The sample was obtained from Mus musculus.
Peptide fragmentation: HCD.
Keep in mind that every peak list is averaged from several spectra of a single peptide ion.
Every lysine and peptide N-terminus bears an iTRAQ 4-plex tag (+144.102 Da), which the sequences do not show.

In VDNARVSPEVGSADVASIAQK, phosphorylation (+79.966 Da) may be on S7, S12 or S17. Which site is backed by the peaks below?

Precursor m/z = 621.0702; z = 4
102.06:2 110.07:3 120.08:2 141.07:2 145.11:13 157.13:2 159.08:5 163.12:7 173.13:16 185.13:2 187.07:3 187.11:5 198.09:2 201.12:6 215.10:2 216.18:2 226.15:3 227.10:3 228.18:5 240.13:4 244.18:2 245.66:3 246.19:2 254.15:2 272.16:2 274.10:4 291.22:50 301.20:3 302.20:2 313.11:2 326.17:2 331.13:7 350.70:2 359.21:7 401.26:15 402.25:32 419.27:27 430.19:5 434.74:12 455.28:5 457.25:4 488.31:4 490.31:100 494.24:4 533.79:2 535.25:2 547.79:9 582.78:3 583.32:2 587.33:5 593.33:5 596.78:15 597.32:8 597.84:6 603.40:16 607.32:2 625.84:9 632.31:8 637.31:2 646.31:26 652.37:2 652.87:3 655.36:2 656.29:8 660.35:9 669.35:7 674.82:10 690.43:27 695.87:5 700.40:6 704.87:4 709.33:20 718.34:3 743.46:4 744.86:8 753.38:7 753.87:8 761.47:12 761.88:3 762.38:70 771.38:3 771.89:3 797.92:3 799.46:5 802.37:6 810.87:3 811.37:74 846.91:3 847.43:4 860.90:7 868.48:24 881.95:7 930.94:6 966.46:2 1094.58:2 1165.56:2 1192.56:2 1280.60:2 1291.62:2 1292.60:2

b9++ at 596.78, b10++ at 646.31 and b11++ at 674.82 will fit S7 but will not fit S12. b10++ at 646.31, y5+ at 690.43 and b14++ at 811.37: consistent with S7, not with S17. Site: S7. Peptide: VDNARVS[+79.9663]PEVGSADVASIAQK.

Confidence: confident
Assigned peaks: 102.06 Imm-E; 141.07 int SA-H2O; 145.11 cleaved tag; 157.13 int IA-CO; 159.08 int SA; 173.13 int SI-CO; 185.13 int IA; 187.07 int AD; 187.11 int DV-CO; 201.12 int SI; 215.10 int DV; 216.18 a1+; 227.10 int PE; 244.18 b1+; 245.66 y3++; 254.15 int ASI-H2O; 272.16 int ASI; 274.10 int SAD; 291.22 y1+; 302.20 y4++; 326.17 int PEV; 331.13 int GSAD; 350.70 b5++; 359.21 b2+; 401.26 y2-H2O+; 402.25 y2-NH3+; 419.27 y2+; 434.74 b7-H3PO4++; 490.31 y3+; 547.79 b9-H3PO4++; 596.78 b9++; 597.32 b10-H3PO4++; 603.40 y4+; 625.84 b11-H3PO4++; 637.31 b10-H2O++; 646.31 b10++; 669.35 b12-H3PO4++; 674.82 b11++; 690.43 y5+; 700.40 b5+; 704.87 b13-H3PO4++; 709.33 b12-H2O++; 718.34 b12++; 743.46 y6-H2O+; 744.86 b13-H2O++; 761.47 y6+; 762.38 b14-H3PO4++; 799.46 b6+; 802.37 b14-H2O++; 811.37 b14++; 847.43 b16-H3PO4++; 860.90 b15++; 868.48 b7-H3PO4+; 930.94 b17-H2O++; 966.46 b7+; 1094.58 b9-H3PO4+; 1192.56 b9+; 1291.62 b10+; 1292.60 b10+ isotope